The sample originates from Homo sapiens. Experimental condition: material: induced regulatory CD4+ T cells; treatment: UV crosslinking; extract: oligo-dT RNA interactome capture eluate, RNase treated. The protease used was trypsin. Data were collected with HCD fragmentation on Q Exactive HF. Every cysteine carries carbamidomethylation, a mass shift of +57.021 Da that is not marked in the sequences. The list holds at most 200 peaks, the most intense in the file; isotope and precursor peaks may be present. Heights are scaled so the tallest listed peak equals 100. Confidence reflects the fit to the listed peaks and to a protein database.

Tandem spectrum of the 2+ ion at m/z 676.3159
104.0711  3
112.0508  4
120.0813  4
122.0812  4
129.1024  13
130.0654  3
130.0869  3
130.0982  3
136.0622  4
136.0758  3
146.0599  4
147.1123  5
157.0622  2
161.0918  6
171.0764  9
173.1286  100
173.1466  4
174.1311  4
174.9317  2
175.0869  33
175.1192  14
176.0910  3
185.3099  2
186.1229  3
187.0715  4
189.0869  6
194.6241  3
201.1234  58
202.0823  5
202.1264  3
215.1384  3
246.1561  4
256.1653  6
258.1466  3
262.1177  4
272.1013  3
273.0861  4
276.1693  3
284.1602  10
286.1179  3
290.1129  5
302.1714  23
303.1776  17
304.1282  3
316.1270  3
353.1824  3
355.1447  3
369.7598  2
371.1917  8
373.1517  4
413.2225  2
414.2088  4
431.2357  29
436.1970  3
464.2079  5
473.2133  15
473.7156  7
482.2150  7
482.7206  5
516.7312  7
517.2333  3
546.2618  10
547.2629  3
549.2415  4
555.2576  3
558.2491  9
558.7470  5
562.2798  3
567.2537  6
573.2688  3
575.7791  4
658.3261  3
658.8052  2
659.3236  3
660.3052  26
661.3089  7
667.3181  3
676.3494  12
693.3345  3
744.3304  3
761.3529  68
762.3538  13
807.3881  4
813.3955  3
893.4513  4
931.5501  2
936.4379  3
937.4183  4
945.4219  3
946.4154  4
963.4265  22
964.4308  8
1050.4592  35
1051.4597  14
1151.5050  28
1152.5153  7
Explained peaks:
175.1192  y1 +R
246.1561  y2 +A
431.2357  y4 +QG
546.2618  y5 +D
660.3052  y6 +N
761.3529  y7 +T
963.4265  y8 +W(ox)
482.2150  y8(2+)
1050.4592  y9 +S
1151.5050  y10 +T
201.1234  b2 +SL
302.1714  b3 +T
413.2225  y4-H2O
414.2088  y4-NH3
744.3304  y7-NH3
945.4219  y8-H2O
473.2133  y8-H2O(2+)
516.7312  y9-H2O(2+)
567.2537  y10-H2O(2+)
284.1602  b3-H2O
371.1917  b4-H2O
573.2688  b5-H2O
173.1286  a2
161.0918  internal TS-CO
171.0764  internal TS-H2O
189.0869  internal TS
215.1384  internal LT
262.1177  internal SW(ox)-CO
272.1013  internal SW(ox)-H2O
286.1179  internal W(ox)T-H2O
290.1129  internal SW(ox)
304.1282  internal W(ox)T
174.1311  a2 M+1
202.1264  b2 M+1
473.7156  y8-H2O(2+) M+1
482.7206  y8(2+) M+1
517.2333  y9-H2O(2+) M+1
547.2629  y5 M+1
661.3089  y6 M+1
762.3538  y7 M+1
964.4308  y8 M+1
1051.4597  y9 M+1
1152.5153  y10 M+1
First choice: SLTSW(ox)TNDQGAR
Estimated confidence: probable
PTMs: oxidation on W5
Chemical formula: C55H86N18O22
Monoisotopic mass: 1350.6164 Da
Mass error: +0.6 ppm
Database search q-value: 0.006
Protein match: Zinc finger CCCH-type antiviral protein 1 (ZC3HAV1, Q7Z2W4)
Observed mass: 1350.617 Da
Residues the ladder does not order: S1-L2, Q9-G10